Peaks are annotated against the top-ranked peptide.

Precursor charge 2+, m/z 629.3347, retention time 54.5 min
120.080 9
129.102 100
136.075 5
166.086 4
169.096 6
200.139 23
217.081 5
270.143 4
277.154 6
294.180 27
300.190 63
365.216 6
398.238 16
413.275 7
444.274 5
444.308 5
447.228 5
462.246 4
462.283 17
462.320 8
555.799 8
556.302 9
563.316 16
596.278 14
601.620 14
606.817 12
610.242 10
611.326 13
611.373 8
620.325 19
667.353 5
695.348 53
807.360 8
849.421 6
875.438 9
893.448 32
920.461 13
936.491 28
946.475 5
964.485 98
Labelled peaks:
166.086  y1
294.180  y2
365.216  y3
563.316  y5
596.278  b4
695.348  b5
893.448  b7
447.228  b7(2+)
964.485  b8
277.154  y2-NH3
875.438  b7-H2O
946.475  b8-H2O
667.353  a5
936.491  a8
620.325  p-H2O(2+)
200.139  AK internal
270.143  PTA internal
398.238  PTAK internal
120.080  imm(F)
136.075  imm(Y)
Potential peptides:
  YRFEVPTAKF (confidence 0.99)
Molecular formula: C61H88N14O15; Monoisotopic mass: 1256.6554 Da; Mass error: -0.4 ppm; Source protein: COMM domain-containing protein 5 (COMMD5, Q9GZQ3); Protein's organism: Homo sapiens; Neutral mass: 1256.655 Da; Order not fixed by the main ion series: Y1-E4, P6-T7

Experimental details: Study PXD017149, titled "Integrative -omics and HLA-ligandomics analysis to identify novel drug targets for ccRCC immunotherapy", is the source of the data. The material is from Homo sapiens. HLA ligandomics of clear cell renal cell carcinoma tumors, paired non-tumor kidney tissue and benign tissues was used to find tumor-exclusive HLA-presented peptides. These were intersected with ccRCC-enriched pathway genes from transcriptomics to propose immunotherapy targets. Sample details: material: tumor tissue; clinical group: clear cell renal cell carcinoma; extract: HLA class I peptides (W6/32 immunoprecipitation). No protease was used to prepare these peptides. Instrument: LTQ Orbitrap, HCD.